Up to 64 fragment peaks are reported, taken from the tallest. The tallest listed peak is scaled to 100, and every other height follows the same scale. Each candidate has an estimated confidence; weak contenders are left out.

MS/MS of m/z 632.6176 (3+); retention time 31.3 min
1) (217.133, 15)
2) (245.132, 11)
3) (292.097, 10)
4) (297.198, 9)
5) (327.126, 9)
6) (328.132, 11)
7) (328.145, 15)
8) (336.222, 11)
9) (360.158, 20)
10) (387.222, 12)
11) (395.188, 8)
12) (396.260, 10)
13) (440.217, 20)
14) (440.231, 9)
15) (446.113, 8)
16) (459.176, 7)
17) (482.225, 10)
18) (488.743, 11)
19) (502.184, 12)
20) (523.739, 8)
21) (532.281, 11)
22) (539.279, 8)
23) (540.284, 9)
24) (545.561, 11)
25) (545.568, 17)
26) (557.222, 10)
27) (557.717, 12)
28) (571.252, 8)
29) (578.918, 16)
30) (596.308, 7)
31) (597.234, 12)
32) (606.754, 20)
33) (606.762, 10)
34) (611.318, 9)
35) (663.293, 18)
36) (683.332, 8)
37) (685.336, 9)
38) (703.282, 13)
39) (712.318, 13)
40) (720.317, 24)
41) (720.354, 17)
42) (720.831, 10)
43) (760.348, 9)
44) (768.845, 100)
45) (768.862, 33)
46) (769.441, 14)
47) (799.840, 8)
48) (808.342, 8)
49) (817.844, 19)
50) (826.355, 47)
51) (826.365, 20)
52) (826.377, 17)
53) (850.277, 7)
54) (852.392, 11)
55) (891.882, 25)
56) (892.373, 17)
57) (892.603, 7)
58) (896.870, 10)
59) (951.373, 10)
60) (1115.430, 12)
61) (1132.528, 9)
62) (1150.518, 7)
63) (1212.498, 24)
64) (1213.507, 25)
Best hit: IMDPNIVGSEHY[+79.9663]DVAR
How sure: 0.99
Competing matches: none
Modifications: phosphorylation on Y12 | Elemental formula: C78H123N22O29PS | Precursor mass error: +1.3 ppm | Matched intensity: 40% | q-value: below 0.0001 | Protein's organism: Homo sapiens | Precursor neutral mass: 1894.831 Da
Matched peaks:
y5 703.28
y9(2+) 557.22
y10 1212.50
y10(2+) 606.75
y11(2+) 663.29
y12(2+) 720.32
y13(2+) 768.85
y14(2+) 826.36
y15(2+) 891.88
b2 245.13
b3 360.16
b5 571.25
y7-H2O 951.37
y14-NH3(2+) 817.84
y10+i 1213.51

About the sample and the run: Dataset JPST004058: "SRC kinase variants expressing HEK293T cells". Taxonomy: Homo sapiens. HEK293T cells expressing GFP-fused SRC kinase domain variants were compared with GFP-only control cells. Phosphopeptides were enriched and analysed by phosphoproteomics to study the effects of the variants. Sample details: strain: HEK293T; material: cell lysate; extract: TiO2 phosphopeptide enrichment. Protein cleavage by trypsin.